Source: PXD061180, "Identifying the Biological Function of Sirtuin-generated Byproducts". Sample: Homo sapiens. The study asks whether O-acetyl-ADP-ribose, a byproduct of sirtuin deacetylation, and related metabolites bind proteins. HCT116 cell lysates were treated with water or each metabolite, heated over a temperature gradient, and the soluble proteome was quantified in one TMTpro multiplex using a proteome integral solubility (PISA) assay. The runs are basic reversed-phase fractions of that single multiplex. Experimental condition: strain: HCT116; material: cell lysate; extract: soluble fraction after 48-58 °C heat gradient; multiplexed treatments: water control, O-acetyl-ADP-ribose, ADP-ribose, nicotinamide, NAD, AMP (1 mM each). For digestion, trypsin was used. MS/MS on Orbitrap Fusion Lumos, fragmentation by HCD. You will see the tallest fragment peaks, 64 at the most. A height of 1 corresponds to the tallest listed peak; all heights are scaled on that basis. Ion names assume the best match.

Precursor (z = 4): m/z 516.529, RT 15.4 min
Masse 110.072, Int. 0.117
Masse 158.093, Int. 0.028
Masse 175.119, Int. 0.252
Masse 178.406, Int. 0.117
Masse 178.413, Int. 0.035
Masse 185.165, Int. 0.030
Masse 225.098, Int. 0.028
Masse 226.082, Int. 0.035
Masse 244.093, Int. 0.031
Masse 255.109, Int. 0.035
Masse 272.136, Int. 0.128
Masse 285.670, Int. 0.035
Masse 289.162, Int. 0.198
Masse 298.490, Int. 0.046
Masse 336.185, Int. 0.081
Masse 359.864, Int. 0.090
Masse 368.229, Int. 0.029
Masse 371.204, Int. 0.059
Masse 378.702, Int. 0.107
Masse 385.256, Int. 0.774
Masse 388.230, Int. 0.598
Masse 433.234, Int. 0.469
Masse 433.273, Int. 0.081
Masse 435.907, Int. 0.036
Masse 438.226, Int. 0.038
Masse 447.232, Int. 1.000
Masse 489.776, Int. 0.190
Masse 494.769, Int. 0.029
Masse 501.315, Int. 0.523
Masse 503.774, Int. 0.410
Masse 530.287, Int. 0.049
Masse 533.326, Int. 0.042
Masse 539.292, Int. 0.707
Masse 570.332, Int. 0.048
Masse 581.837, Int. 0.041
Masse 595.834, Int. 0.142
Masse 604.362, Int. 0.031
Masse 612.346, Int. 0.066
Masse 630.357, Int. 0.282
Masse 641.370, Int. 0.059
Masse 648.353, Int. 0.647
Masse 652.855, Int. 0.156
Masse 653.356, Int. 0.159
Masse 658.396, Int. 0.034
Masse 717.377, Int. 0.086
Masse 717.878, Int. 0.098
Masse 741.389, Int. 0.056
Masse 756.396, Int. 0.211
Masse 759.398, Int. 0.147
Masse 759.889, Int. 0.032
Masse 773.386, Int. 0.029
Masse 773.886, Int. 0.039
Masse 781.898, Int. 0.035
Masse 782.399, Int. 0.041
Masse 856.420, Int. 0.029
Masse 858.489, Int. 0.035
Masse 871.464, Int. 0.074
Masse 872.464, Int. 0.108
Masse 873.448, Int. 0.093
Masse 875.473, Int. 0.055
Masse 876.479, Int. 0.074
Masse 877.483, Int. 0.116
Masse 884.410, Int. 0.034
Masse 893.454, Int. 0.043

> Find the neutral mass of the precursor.
2062.087 Da = 4 × (m/z − 1.00728).

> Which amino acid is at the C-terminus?
R, that is, arginine.

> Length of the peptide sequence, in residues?
The peptide has 15 residues.

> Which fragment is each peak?
ion	m/z
imm H	110.072
y1-NH3	158.093
y1	175.119
internal-NE-H2O	226.082
internal-NE	244.093
y2-NH3	272.136
b2^2	285.670
y2	289.162
b5^3	298.490
b6^3	336.185
b7^3	359.864
y3-NH3	371.204
b4^2	378.702
y3	388.230
b1	433.273
b5-H2O^2	438.226
b5^2	447.232
b6-H2O^2	494.769
y4	501.315
b6^2	503.774
b7-H2O^2	530.287
b7^2	539.292
b2	570.332
b8^2	595.834
y5-H2O	612.346
y5	630.357
b3	641.370
b9^2	652.855
b9^2 M+1	653.356
b10^2	717.377
b10^2 M+1	717.878
y6-H2O	741.389
b4	756.396
y6	759.398
b11-NH3^2	773.386
b11-NH3^2 M+1	773.886
b11^2	781.898
b11^2 M+1	782.399
y7-NH3	856.420
y7	873.448
b5	893.454

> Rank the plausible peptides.
[+304.2071]-QHADHLALNEEIVNR
Posterior probability: 99%